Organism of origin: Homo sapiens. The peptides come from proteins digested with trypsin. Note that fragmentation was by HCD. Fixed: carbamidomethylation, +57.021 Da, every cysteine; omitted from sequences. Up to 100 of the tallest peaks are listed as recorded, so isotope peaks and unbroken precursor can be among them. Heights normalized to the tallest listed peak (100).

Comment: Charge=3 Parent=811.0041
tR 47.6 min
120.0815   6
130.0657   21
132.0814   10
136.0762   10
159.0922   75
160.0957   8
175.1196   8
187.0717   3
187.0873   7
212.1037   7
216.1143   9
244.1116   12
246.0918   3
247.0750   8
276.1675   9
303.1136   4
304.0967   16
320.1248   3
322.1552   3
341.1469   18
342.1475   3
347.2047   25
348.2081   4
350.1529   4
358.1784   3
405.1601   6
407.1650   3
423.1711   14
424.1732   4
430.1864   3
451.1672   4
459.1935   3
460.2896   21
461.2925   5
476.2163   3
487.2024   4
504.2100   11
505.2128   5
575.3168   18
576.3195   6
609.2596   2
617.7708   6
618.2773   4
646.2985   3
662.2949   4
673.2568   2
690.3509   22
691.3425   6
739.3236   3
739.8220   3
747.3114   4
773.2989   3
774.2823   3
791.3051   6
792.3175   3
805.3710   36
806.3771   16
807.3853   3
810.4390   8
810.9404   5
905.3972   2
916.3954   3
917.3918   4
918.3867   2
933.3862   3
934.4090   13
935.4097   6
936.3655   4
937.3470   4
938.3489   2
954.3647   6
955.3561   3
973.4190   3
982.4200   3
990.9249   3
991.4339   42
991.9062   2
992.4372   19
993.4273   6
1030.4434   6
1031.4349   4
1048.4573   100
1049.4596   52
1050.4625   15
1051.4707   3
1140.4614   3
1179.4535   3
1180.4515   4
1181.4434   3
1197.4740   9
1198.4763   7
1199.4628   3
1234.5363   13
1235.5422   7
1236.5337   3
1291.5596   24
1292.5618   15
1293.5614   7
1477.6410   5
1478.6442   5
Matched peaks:
- 120.0815: imm F
- 136.0762: imm Y
- 159.0922: imm W
- 160.0957: imm W isotope
- 175.1196: y_1
- 187.0717: GE internal
- 212.1037: PN internal
- 247.0750: b_2
- 276.1675: y_2
- 304.0967: b_3
- 320.1248: N[Deamidated]GF internal
- 322.1552: YW-CO internal
- 341.1469: PNE internal
- 342.1475: PNE internal isotope
- 347.2047: y_3
- 348.2081: y_3 isotope
- 350.1529: YW internal
- 423.1711: a_4
- 424.1732: a_4 isotope
- 430.1864: WGW internal
- 451.1672: b_4
- 459.1935: y_8-NH3++
- 460.2896: y_4
- 461.2925: y_4 isotope
- 504.2100: PNEY internal
- 505.2128: PNEY internal isotope
- 575.3168: y_5
- 576.3195: y_5 isotope
- 609.2596: y_11-NH3++
- 617.7708: y_11++
- 618.2773: y_11++ isotope
- 739.3236: y_13++
- 739.8220: y_13++ isotope
- 747.3114: PNEYWG internal
- 773.2989: b_7-H2O
- 774.2823: b_7-NH3
- 791.3051: b_7
- 805.3710: y_7
- 806.3771: y_7 isotope
- 807.3853: y_7 2nd isotope
- 916.3954: y_8-H2O
- 917.3918: y_8-NH3
- 933.3862: y_16-H2O++
- 934.4090: y_8
- 935.4097: y_8 isotope
- 936.3655: b_8-H2O
- 937.3470: b_8-NH3
- 938.3489: b_8-NH3 isotope
- 954.3647: b_8
- 973.4190: y_9-H2O
- 982.4200: y_17-NH3++
- 990.9249: y_17++
- 991.4339: y_9
- 992.4372: y_9 isotope
- 1030.4434: y_10-H2O
- 1048.4573: y_10
- 1049.4596: y_10 isotope
- 1050.4625: y_10 2nd isotope
- 1051.4707: y_10 3rd isotope
- 1179.4535: b_10-H2O
- 1180.4515: b_10-NH3
- 1197.4740: b_10
- 1198.4763: b_10 isotope
- 1234.5363: y_11
- 1235.5422: y_11 isotope
- 1291.5596: y_12
- 1292.5618: y_12 isotope
- 1293.5614: y_12 2nd isotope
- 1477.6410: y_13
- 1478.6442: y_13 isotope
Top hit: MN[Deamidated]GFPNEYWGWGGEDDDIATR
Confidence: near certain
Modified residues: deamidation on N2; Monoisotopic mass: 2429.9859 Da; Cleavages seen: 16 of 20; Source protein: Beta-1,4-galactosyltransferase 3 (B4GALT3, O60512); Species: Homo sapiens; Residues the ladder does not order: M1-N2, P5-E7